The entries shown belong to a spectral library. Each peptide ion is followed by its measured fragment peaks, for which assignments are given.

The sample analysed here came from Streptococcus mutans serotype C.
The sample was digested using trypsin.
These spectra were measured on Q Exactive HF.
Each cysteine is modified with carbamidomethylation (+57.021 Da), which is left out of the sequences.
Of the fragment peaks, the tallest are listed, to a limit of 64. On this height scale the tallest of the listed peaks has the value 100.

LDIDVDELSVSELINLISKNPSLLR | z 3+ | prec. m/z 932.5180
201.123	54	a2
215.103	20	internal DV
217.081	6	internal SE
229.118	100	b2
243.135	7	internal EL
245.077	28	internal DE
286.140	18	?
288.203	6	y2
303.642	15	?
303.687	44	?
328.186	14	internal IDV
330.128	6	internal DVD
330.167	15	internal ELS
342.202	8	b3
344.145	49	internal DID
358.160	29	internal DEL
427.181	19	?
443.210	33	internal DIDV
457.228	62	b4
459.172	17	internal DVDE
473.189	6	?
498.256	14	?
526.250	16	?
556.296	8	b5
572.257	7	?
585.373	51	y5
586.370	11	?
670.378	6	?
699.415	40	y6
723.332	6	?
800.367	7	b7
827.501	20	y7
849.000	22	y15++
898.529	8	y16++
914.541	89	y8
942.056	42	y17++
998.583	15	y18++
999.090	21	y18++ isotope
999.607	6	?
1027.628	63	y9
1063.107	7	y19++
1063.614	16	y19++ isotope
1120.631	50	y20++
1121.607	25	?
1140.717	28	y10
1170.653	24	?
1171.175	8	?
1172.120	13	?
1213.604	6	?
1227.654	17	y22++
1228.166	32	y22++ isotope
1237.725	8	y11-NH3
1254.752	87	y11
1256.733	14	?
1329.679	7	?
1341.700	6	?
1367.830	57	y12
1480.917	28	y13
1609.940	16	y14
1696.982	41	y15
1698.984	8	?
1796.979	7	?
1883.073	8	y17
1884.075	14	y17 isotope
Confidence in the match: 99%

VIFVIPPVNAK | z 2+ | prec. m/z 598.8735
84.081	33	imm. K-NH3
86.097	91	imm. L/I
102.055	11	?
120.081	77	imm. F
129.102	34	y1-H2O
136.076	9	?
159.092	13	?
185.165	28	a2
213.159	27	b2
219.149	17	internal FV-CO
247.143	11	internal FV
360.228	25	b3
447.257	31	?
493.237	10	?
528.312	10	y5
625.362	100	y6
690.355	11	?
738.446	13	y7
777.386	16	?
Confidence in the match: 99%

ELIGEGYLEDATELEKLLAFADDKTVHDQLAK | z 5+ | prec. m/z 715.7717
249.159	25	?
258.146	15	internal EK
300.155	49	internal IGE
303.647	57	?
303.691	100	?
310.212	24	?
331.234	24	y3
334.176	24	internal GYL
338.207	44	b3-H2O
371.230	16	internal LEK
375.167	16	?
379.160	24	?
395.226	21	b4-H2O
399.153	23	?
442.271	17	y4-NH3
459.292	25	y4
463.220	16	internal EGYL
486.215	17	?
492.249	22	?
520.296	20	y9++
537.821	14	?
571.320	16	?
574.320	17	y5
577.811	64	y10++
581.291	27	b6-H2O
599.296	19	b6
635.326	23	y11++
649.276	21	?
670.384	53	?
670.845	48	y12++
671.339	15	?
711.376	75	y6
717.998	18	?
734.368	23	a7
744.377	79	y13++
762.369	78	b7
766.892	16	?
779.896	85	y14++
796.095	48	?
805.921	20	?
810.446	43	y7
819.769	23	?
836.438	38	y15++
857.781	76	y23+++
892.977	22	y16++
893.479	43	y8-H2O
895.129	23	?
900.796	59	y24+++
911.493	77	y8
938.486	22	y25+++
939.153	48	?
957.532	19	?
973.511	44	?
1021.552	24	y18++
1022.031	20	?
1074.625	96	?
1078.082	22	y19++
1142.594	55	y20++
1187.687	18	?
1193.626	26	?
1286.187	18	y23++
1334.764	27	?
1341.643	24	?
1487.733	20	y13
Confidence in the match: 99%